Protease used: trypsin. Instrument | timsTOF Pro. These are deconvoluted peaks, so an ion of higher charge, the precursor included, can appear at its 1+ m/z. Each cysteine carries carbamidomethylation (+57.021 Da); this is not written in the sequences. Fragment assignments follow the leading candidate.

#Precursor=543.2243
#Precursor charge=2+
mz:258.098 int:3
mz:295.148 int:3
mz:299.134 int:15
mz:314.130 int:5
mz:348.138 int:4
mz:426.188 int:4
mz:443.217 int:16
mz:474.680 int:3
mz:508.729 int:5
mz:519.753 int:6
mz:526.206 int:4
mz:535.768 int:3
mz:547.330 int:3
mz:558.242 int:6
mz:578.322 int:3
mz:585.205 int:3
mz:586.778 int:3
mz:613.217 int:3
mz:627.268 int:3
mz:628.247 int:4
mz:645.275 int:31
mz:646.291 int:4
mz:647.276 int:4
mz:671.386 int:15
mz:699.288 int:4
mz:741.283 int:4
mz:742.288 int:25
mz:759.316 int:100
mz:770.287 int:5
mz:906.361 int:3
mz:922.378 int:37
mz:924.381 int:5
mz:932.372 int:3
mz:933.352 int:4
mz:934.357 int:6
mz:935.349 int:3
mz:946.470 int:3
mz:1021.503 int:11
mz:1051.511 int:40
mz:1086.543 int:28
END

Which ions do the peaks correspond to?
y6	759.32
y7	922.38
y5	645.28
y6-17	742.29
y3	443.22
a2	299.13
y4	558.24
y3-17	426.19
y5-17	628.25
y5-18	627.27
y2-17	295.15

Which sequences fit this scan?
* YYNSDMHR | 99%

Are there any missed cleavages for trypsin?
No.